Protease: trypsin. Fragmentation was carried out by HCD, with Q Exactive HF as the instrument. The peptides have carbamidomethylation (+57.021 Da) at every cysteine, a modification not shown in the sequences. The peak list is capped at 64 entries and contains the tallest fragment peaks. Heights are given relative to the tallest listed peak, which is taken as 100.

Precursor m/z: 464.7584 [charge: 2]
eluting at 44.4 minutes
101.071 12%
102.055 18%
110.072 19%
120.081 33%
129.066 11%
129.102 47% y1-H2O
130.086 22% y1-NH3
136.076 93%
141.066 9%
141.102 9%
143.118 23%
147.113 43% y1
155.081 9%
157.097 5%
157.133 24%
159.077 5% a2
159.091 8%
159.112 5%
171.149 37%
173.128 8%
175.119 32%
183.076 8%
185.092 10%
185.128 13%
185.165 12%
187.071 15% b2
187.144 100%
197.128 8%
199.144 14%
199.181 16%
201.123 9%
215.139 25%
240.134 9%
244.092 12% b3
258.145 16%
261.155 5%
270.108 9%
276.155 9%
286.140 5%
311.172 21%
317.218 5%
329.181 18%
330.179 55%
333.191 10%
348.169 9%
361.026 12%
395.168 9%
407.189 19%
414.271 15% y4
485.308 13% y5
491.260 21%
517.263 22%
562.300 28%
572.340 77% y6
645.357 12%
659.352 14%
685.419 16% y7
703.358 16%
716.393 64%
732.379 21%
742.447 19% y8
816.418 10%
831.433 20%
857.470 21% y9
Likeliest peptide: AN[Deamidated]GISAGPIK
Confidence in the match: 0.99
Explained intensity: 23%; Cleavages seen: 7 of 9; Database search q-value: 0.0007; Measured neutral mass: 927.502 Da; Order taken from the database: G7-I9